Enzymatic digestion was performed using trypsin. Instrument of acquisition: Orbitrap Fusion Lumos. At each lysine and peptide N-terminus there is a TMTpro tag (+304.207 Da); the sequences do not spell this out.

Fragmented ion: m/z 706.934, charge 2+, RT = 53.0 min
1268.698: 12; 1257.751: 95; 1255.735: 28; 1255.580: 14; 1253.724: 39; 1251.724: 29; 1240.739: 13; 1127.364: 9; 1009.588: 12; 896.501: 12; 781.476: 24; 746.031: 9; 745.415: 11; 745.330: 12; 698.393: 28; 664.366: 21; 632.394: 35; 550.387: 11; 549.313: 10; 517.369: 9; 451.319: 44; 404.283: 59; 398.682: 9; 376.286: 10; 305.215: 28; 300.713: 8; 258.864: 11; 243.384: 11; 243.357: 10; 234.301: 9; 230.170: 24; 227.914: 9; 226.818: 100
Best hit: VIDGSSVK
Assignment confidence: 99%
Alternatives: none
Elemental formula: C50[13C]14H111N11[15N]4O19; Calculated monoisotopic mass: 1411.8532 Da; Intensity explained: 32%; Bonds covered: 5 of 7; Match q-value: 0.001; Precursor neutral mass: 1411.853 Da
Fragment assignments: intact tag 305.215, a1 376.286, b1 404.283, y1 451.319, b2 517.369, y2 550.387, b3 632.394, y5 781.476, y6 896.501, y7 1009.588